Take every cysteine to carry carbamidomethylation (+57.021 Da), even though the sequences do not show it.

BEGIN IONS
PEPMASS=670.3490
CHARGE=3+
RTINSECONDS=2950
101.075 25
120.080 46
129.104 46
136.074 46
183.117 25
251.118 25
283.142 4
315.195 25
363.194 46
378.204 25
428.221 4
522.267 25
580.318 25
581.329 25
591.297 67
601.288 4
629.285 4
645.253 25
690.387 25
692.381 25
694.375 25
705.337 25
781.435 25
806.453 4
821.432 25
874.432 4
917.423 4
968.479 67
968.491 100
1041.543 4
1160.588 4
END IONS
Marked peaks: 120.080 = F immonium; 363.194 = y3; 591.297 = y5; 690.387 = y6; 781.435 = b8; 821.432 = y7; 874.432 = b16++; 968.491 = y8; 1041.543 = b10
Plausible peptides:
1. VKLGTPGQLM[+15.9949]FMVLDTSR 0.90
PTMs: oxidation on M10
Molecular formula: C88H149N23O26S2
Monoisotopic mass: 2008.0486 Da
Matched intensity: 41%
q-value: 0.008
Order not fixed by the main ion series: V1-Q8, L9-M10, L14-D15, S17-R18

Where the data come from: Sample species: Vitis vinifera. Experimental condition: material: leaf apoplastic fluid; extract: apoplastic proteins, methanol/ammonium acetate precipitated, in-gel trypsin digest. Protein digestion was performed with trypsin. Measurements were performed with TripleTOF 6600 as the instrument.